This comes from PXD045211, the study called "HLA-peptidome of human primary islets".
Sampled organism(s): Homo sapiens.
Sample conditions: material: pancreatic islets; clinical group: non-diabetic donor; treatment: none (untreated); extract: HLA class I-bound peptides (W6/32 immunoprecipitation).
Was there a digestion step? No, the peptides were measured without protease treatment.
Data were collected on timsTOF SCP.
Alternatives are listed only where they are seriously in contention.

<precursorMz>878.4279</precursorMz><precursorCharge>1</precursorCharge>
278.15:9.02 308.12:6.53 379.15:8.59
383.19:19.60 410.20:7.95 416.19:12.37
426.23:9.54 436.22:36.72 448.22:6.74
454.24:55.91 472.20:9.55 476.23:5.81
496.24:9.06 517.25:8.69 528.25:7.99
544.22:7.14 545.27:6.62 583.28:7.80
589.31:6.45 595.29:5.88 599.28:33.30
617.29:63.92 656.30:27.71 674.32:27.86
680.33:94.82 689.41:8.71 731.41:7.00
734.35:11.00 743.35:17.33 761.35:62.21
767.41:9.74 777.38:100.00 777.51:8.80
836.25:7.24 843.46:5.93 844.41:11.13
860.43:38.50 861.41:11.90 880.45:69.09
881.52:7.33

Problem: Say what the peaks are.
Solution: 496.24 -> y5; 583.28 -> y6 +S; 680.33 -> y7 +P; 777.38 -> y8 +P; 383.19 -> b4; 454.24 -> b5 +A; 617.29 -> b6 +Y; 674.32 -> b7 +G; 761.35 -> b8 +S; 436.22 -> b5-H2O; 599.28 -> b6-H2O; 656.30 -> b7-H2O; 743.35 -> b8-H2O; 426.23 -> a5; 860.43 -> p-H2O; 861.41 -> p-NH3; 308.12 -> int YGS

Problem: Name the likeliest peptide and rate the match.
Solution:
1. TPPSAYGSV, 99%

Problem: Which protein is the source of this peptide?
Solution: Annexin A2 (ANXA2, P07355), residues 19 to 27 (not unique: other genes encoding it, 1).